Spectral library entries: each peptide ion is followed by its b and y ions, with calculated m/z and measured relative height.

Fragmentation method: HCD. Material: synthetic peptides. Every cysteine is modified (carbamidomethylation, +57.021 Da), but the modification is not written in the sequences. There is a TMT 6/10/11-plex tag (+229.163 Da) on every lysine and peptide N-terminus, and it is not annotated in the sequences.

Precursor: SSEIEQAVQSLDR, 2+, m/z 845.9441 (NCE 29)
175.1190	100	y1
317.2022	24	b1
404.2343	10	b2
490.2620	10	y4
533.2769	34	b3
618.3206	10	y5
646.3609	21	b4
717.3890	7	y6
775.4035	31	b5
788.4261	10	y7
903.4621	21	b6
916.4847	28	y8
974.4992	21	b7
1045.5272	17	y9
1073.5676	24	b8
1158.6113	21	y10
1201.6262	14	b9
1287.6539	7	y11
1288.6582	7	b10
1374.6859	17	y12
1516.7693	52	b12

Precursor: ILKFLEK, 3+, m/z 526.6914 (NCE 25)
343.2543	36	b1
376.2757	27	y1
407.3018	43	b3++
456.3383	14	b2
480.8360	37	b4++
505.3183	32	y2
537.3780	52	b5++
561.8680	26	y5++
601.8993	39	b6++
618.4024	100	y3
765.4708	21	y4

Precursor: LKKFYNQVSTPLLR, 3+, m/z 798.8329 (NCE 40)
175.1190	100	y1
288.2030	7	y2
343.2543	14	b1
350.7597	2	b2++
401.2871	4	y3
498.3398	26	y4
529.3887	12	b3++
599.3875	15	y5
602.9229	8	b4++
684.4545	10	b5++
686.4196	19	y6
700.5121	7	b2
741.4760	20	b6++
785.4880	11	y7
805.5053	32	b7++
847.9932	6	y12++
855.0395	14	b8++
898.5555	14	b9++
913.5466	11	y8
949.0793	10	b10++
1026.6222	3	y13++
1027.5895	12	y9
1110.6898	6	b13++
1190.6528	8	y10
1337.7212	5	y11